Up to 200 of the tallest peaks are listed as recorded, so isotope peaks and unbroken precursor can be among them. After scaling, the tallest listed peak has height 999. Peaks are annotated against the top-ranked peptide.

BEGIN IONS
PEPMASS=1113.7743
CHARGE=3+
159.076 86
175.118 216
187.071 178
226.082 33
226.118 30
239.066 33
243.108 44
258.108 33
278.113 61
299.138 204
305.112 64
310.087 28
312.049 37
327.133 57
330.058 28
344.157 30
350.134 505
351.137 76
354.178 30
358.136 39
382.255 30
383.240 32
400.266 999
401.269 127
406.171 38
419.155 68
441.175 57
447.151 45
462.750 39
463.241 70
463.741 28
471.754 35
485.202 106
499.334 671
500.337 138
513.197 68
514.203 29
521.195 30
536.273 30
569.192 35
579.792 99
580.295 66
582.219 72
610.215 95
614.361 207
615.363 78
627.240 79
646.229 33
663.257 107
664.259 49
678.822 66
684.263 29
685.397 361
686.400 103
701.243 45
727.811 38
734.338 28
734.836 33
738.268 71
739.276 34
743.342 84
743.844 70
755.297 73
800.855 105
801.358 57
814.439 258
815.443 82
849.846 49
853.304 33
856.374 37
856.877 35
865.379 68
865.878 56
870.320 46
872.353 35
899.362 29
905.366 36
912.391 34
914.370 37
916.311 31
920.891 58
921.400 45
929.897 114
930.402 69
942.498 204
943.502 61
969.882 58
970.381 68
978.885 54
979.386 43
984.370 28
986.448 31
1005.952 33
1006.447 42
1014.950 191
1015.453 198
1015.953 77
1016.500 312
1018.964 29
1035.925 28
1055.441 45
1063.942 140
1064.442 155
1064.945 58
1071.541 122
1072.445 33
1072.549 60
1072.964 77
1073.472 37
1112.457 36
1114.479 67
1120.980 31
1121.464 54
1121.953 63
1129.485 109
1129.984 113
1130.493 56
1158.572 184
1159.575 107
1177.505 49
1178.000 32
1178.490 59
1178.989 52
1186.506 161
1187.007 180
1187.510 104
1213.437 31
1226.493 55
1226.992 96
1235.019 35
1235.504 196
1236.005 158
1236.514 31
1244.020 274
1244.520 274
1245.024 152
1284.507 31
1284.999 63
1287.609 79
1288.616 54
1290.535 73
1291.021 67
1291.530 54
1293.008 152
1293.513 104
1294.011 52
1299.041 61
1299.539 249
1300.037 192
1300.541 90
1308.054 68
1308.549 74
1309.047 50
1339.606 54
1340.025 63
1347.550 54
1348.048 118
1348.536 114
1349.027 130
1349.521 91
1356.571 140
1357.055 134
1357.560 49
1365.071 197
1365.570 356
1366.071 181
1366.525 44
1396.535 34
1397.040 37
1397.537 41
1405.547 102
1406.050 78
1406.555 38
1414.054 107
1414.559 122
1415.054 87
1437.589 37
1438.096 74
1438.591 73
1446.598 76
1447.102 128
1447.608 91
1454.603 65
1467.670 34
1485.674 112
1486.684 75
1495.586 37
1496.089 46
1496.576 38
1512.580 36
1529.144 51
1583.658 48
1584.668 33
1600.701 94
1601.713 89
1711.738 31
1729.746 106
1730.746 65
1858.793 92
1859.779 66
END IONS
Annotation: 175.118 (y1 +R), 400.266 (y3 +PK), 499.334 (y4 +V), 614.361 (y5 +D), 685.397 (y6 +A), 814.439 (y7 +E), 942.498 (y8 +Q), 471.754 (y8^2), 1071.541 (y9 +E), 536.273 (y9^2), 1158.572 (y10 +S), 579.792 (y10^2), 1287.609 (y11 +E), 1454.603 (y12 +S[Phospho]), 727.811 (y12^2), 1583.658 (y13 +E), 849.846 (y14^2 +D), 914.370 (y15^2 +E), 978.885 (y16^2 +E), 1063.942 (y18^2 +GL), 1121.464 (y19^2 +D), 1235.504 (y21^2 +NN), 1293.008 (y22^2 +D), 1414.054 (y24^2 +NQ), 1495.586 (y25^2 +Y), 187.071 (b2 +GE), 350.134 (b3 +Y), 513.197 (b4 +Y), 627.240 (b5 +N), 755.297 (b6 +Q), 870.320 (b7 +D), 984.370 (b8 +N), 1213.437 (b10 +ND), 1512.580 (b13 +GLE), 382.255 (y3-H2O), 383.240 (y3-NH3), 462.750 (y8-H2O^2), 463.241 (y8-NH3^2), 1437.589 (y12-NH3), 678.822 (y12-H3PO4^2), 1485.674 (y13-H3PO4), 743.342 (y13-H3PO4^2), 1600.701 (y14-H3PO4), 800.855 (y14-H3PO4^2), 1729.746 (y15-H3PO4), 865.379 (y15-H3PO4^2), 905.366 (y15-H2O^2), 1858.793 (y16-H3PO4), 929.897 (y16-H3PO4^2), 969.882 (y16-H2O^2), 986.448 (y17-H3PO4^2), 1014.950 (y18-H3PO4^2), 1129.485 (y20-H3PO4^2), 1186.506 (y21-H3PO4^2), 1226.493 (y21-H2O^2), 1226.992 (y21-NH3^2), 1244.020 (y22-H3PO4^2), 1284.507 (y22-NH3^2), 1308.054 (y23-H3PO4^2), 1365.071 (y24-H3PO4^2), 1405.547 (y24-NH3^2), 1446.598 (y25-H3PO4^2), 610.215 (b5-NH3), 738.268 (b6-NH3), 853.304 (b7-NH3), 1366.525 (b12-NH3), 159.076 (a2), 485.202 (a4), 243.108 (int(NQ)), 258.108 (int(EQ)), 278.113 (int(YN)), 299.138 (int(YY-CO)), 327.133 (int(YY)), 358.136 (int(NQD)), 406.171 (int(YNQ)), 441.175 (int(YYN)), 521.195 (int(YNQD)), 351.137 (b3 isotope), 401.269 (y3 isotope), 463.741 (y8-NH3^2 isotope), 500.337 (y4 isotope), 514.203 (b4 isotope), 580.295 (y10^2 isotope), 615.363 (y5 isotope), 686.400 (y6 isotope), 739.276 (b6-NH3 isotope), 743.844 (y13-H3PO4^2 isotope), 801.358 (y14-H3PO4^2 isotope), 815.443 (y7 isotope), 865.878 (y15-H3PO4^2 isotope), 930.402 (y16-H3PO4^2 isotope), 943.502 (y8 isotope), 970.381 (y16-H2O^2 isotope), 979.386 (y16^2 isotope), 1015.453 (y18-H3PO4^2 isotope), 1015.953 (y18-H3PO4^2 2nd isotope), 1064.442 (y18^2 isotope), 1064.945 (y18^2 2nd isotope), 1072.549 (y9 isotope), 1121.953 (y19^2 isotope), 1129.984 (y20-H3PO4^2 isotope), 1130.493 (y20-H3PO4^2 2nd isotope), 1159.575 (y10 isotope), 1187.007 (y21-H3PO4^2 isotope), 1187.510 (y21-H3PO4^2 2nd isotope), 1236.005 (y21^2 isotope), 1236.514 (y21^2 2nd isotope), 1244.520 (y22-H3PO4^2 isotope), 1245.024 (y22-H3PO4^2 2nd isotope), 1284.999 (y22-NH3^2 isotope), 1288.616 (y11 isotope), 1293.513 (y22^2 isotope), 1294.011 (y22^2 2nd isotope), 1308.549 (y23-H3PO4^2 isotope), 1309.047 (y23-H3PO4^2 2nd isotope), 1365.570 (y24-H3PO4^2 isotope), 1366.071 (y24-H3PO4^2 2nd isotope), 1406.050 (y24-NH3^2 isotope), 1406.555 (y24-NH3^2 2nd isotope), 1414.559 (y24^2 isotope), 1415.054 (y24^2 2nd isotope), 1447.102 (y25-H3PO4^2 isotope), 1447.608 (y25-H3PO4^2 2nd isotope), 1486.684 (y13-H3PO4 isotope), 1496.089 (y25^2 isotope), 1496.576 (y25^2 2nd isotope), 1584.668 (y13 isotope), 1601.713 (y14-H3PO4 isotope), 1730.746 (y15-H3PO4 isotope), 1859.779 (y16-H3PO4 isotope)
Hits: {"GEYYNQDNNDGLEEDES[Phospho]ESEQEADVPKR": "99%"}
Mods: phosphorylation on S17; Theoretical neutral mass: 3338.3008 Da; Share of listed intensity explained: 76%; Observed mass: 3338.301 Da; Order not shown by the fragments: G1-E2, G11-L12, P26-K27

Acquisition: The study covers Saccharomyces cerevisiae and Homo sapiens. Sample details: extract: phosphopeptides (Fe(III)-IMAC enrichment). Run on Orbitrap Fusion Lumos.